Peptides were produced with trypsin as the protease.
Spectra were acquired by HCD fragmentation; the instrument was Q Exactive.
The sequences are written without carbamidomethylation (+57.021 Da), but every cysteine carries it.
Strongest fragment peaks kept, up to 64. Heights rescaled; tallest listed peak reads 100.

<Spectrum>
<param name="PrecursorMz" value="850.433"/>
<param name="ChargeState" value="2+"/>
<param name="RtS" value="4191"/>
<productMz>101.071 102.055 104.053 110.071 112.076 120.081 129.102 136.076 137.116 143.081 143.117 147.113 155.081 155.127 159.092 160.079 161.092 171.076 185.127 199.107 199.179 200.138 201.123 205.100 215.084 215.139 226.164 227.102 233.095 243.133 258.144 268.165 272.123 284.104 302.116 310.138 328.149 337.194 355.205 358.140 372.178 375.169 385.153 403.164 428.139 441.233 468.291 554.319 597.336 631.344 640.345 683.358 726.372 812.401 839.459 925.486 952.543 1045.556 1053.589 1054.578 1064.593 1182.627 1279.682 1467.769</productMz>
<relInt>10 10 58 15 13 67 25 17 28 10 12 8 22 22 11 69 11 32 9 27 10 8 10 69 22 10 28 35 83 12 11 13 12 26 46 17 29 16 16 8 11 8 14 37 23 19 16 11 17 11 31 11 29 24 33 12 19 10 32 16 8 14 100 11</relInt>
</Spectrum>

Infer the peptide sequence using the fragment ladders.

Given a precursor m/z of 850.433 and a charge of 2+, the neutral mass equals 1698.851 Da.

y series read C-terminus first; origin at water plus a proton (19.018):
y1 155.127: +136.109 = K(+8.01)
y2 226.164: +71.037 = A
y3 355.205: +129.041 = E
y4 468.291: +113.086 = L/I
y5 597.336: +129.045 = E
y6 726.372: +129.036 = E
y7 839.459: +113.087 = L/I
y8 952.543: +113.084 = L/I
y9 1053.589: +101.046 = T
y10 1182.627: +129.038 = E
y11 1279.682: +97.055 = P
y13 1467.769: +188.087 = a gap that could be S + T
Mass difference, last y ion to MH+: 232.09 = a gap that could be M + T

Sequence with mass gaps: <232.09><188.087>PETLLEELEAK(+8.01). Each L may be isoleucine.

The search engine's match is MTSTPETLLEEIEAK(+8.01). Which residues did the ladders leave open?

MT accounts for the 232.09 gap (calc. 232.088).
ST accounts for the 188.087 gap (calc. 188.080).
Whole peptide: calculated 1698.848 Da, measured 1698.851.

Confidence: very high, 99%
Annotated peaks:
| m/z | ion |
|---|---|
| 1279.682 | y(11) |
| 233.095 | b(2) |
| 205.100 | a(2) |
| 104.053 | immonium M |
| 302.116 | b(3)-H2O |
| 403.164 | b(4)-H2O |
| 227.102 | internal PE |
| 839.459 | y(7) |
| 1053.589 | y(9) |
| 640.345 | y(11)^2 |
| 328.149 | internal TPE |
| 726.372 | y(6) |
| 226.164 | y(2) |
| 137.116 | y(1)-H2O |
| 199.107 | internal TP |
| 155.127 | y(1) |
| 215.084 | b(2)-H2O |
| 441.233 | internal PETL |
| 952.543 | y(8) |
| 597.336 | y(5) |
| 310.138 | internal TPE-H2O |
| 468.291 | y(4) |
| 355.205 | y(3) |
| 337.194 | y(3)-H2O |
| 1182.627 | y(10) |
| 243.133 | internal LE |
| 1467.769 | y(13) |
| 683.358 | internal PETLLE |
| 372.178 | internal LEE |
| 554.319 | internal PETLL |
| 631.344 | y(11)-H2O^2 |
| 102.055 | immonium E |
| 215.139 | internal TL |